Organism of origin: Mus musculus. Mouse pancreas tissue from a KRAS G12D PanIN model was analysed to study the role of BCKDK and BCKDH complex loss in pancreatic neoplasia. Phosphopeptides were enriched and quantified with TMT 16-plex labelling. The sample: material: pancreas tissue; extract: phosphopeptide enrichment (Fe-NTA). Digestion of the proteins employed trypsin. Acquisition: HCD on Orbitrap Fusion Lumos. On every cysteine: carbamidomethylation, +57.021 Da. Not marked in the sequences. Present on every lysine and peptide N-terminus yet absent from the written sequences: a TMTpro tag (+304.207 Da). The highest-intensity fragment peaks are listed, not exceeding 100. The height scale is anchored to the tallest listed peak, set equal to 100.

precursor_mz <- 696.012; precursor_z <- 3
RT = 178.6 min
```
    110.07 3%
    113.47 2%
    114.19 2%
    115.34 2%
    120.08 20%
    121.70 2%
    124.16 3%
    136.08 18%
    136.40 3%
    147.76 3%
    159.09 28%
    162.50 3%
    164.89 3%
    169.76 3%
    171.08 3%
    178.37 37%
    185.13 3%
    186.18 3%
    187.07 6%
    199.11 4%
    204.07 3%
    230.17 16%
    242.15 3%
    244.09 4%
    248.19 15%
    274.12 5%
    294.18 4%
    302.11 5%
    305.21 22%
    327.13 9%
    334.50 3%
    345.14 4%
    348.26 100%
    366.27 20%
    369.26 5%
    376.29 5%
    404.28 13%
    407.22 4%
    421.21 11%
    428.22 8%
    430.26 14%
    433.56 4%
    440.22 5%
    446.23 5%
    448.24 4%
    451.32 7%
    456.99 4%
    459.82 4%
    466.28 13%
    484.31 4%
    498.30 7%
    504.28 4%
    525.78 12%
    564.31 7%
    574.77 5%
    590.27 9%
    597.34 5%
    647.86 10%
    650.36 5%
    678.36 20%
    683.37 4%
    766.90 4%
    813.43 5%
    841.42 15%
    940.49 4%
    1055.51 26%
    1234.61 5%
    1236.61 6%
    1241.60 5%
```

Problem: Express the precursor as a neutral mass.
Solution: First m/z − 1.00728, then × 3: 2085.014 Da.

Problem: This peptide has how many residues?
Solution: Number of residues: 15.

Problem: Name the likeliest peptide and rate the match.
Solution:
1. VCNYVDWIQDTIAAN (99%)

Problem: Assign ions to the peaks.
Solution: 136.08: immonium Y, 159.09: immonium W, 187.07: y2-NH3, 305.21: cleaved tag, 327.13: int(QDT-H2O), 345.14: int(QDT), 376.29: a1, 404.28: b1, 564.31: b2, 650.36: a3, 678.36: b3, 813.43: a4, 841.42: b4, 940.49: b5, 1055.51: b6, 1241.60: b7

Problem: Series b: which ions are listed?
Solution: b1, b2, b3, b4, b5, b6 and b7.

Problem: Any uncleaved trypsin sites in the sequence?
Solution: No site was missed.

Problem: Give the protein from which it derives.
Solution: Trypsin-5 (Try5, Q9QUK9), residues 232 to 246; the same sequence is also encoded elsewhere (other genes: 4).

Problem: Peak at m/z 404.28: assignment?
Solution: m/z 404.28 is labelled b1, which refers to the first residue (V), charge 1+.